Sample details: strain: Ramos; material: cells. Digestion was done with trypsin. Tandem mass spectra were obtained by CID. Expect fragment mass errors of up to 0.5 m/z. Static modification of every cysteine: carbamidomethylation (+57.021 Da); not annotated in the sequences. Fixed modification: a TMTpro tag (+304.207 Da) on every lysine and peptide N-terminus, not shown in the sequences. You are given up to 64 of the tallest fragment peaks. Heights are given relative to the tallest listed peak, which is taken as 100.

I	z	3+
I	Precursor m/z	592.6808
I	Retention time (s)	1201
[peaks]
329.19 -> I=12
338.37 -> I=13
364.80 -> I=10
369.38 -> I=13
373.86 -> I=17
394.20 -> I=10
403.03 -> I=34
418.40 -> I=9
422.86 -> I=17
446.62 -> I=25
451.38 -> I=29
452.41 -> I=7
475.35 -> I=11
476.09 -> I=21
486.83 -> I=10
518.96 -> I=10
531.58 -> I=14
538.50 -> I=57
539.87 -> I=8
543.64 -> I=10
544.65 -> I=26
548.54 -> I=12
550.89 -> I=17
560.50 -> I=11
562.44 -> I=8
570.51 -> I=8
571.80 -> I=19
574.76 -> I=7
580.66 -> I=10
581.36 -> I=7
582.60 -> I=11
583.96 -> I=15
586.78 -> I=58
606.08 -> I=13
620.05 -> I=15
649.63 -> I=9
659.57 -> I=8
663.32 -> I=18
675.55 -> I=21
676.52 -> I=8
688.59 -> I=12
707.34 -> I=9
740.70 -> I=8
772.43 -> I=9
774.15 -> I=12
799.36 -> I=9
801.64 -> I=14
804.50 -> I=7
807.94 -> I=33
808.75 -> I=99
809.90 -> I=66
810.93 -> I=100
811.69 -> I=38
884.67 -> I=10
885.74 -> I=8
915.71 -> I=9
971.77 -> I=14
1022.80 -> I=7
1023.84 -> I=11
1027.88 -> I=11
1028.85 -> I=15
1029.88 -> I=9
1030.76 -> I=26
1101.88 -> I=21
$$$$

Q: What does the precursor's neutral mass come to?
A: In daltons, 1775.021, from (m/z − 1.00728) × 3.

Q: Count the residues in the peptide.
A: The peptide is 11 residues long.

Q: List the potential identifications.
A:
1. LIQQGADAHSK (99%)

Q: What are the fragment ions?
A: 338.37 -> y3(2+) | 418.40 -> b1 | 451.38 -> y1 | 452.41 -> y1+i | 531.58 -> b2 | 538.50 -> y2 | 586.78 -> prec-18(3+) | 620.05 -> b9(2+) | 659.57 -> b3 | 675.55 -> y3 | 676.52 -> y3+i | 915.71 -> b6 | 1030.76 -> b7 | 1101.88 -> b8

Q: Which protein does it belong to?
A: Hamartin (TSC1, Q92574), residues 652 to 662.

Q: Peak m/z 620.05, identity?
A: Ion: b9(2+). m/z: 620.05. Corresponds to the first 9 residues (LIQQGADAH), charge 2+.